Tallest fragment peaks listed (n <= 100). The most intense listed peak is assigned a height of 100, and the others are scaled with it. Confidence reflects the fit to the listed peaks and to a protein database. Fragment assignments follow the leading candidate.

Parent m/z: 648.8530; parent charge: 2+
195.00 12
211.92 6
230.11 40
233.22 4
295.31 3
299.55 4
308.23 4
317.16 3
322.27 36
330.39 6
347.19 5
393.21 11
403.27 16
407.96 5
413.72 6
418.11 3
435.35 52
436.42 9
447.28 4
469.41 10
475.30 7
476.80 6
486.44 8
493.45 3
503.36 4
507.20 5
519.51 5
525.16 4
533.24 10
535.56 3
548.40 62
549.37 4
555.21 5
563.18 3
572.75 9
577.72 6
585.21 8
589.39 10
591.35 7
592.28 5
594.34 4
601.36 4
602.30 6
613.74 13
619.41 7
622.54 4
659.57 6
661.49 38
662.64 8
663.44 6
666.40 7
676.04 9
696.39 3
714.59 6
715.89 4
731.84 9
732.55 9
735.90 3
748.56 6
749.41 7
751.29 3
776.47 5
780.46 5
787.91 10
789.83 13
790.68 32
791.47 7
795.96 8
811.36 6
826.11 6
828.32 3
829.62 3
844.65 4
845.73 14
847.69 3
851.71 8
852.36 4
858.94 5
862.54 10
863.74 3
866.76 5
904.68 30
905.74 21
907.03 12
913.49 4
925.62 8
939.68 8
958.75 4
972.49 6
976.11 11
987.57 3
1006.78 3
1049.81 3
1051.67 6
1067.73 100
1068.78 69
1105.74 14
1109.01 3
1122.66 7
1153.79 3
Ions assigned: y2 +FR (322.27), y3 +L (435.35), y4 +L (548.40), y5 +I (661.49), y6 +E (790.68), y7 +N (904.68), y8 +Y (1067.73), b2 +TQ (230.11), b3 +Y (393.21), b4 +N (507.20), b6 +EI (749.41), b7 +L (862.54), b9 +LF (1122.66), y9-H2O^2 (589.39), b5-NH3 (619.41), y3+i (436.42), y4+i (549.37), y5+i (662.64), b7+i (863.74), y7+i (905.74), y8+i (1068.78)
Assignment: TQYNEILLFR
P(correct): 0.99
Modifications: none | Chemical formula: C60H93N15O17 | Calculated monoisotopic mass: 1295.6874 Da | Bonds covered: 8 of 9 | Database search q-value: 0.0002 | Observed mass: 1295.691 Da | Stretches of unproven order: T1-Q2

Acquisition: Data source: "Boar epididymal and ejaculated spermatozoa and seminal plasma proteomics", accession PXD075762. Sample source (organism): Sus scrofa domesticus. Experimental condition: strain: Pietrain; material: epididymal spermatozoa; health: mature fertile; fraction: gel band 15; extract: SDS extraction, SDS-PAGE in-gel tryptic digest. For digestion, trypsin was used. Which instrument and fragmentation? LTQ Orbitrap Velos and CID. Expect fragment mass errors of up to 0.5 m/z.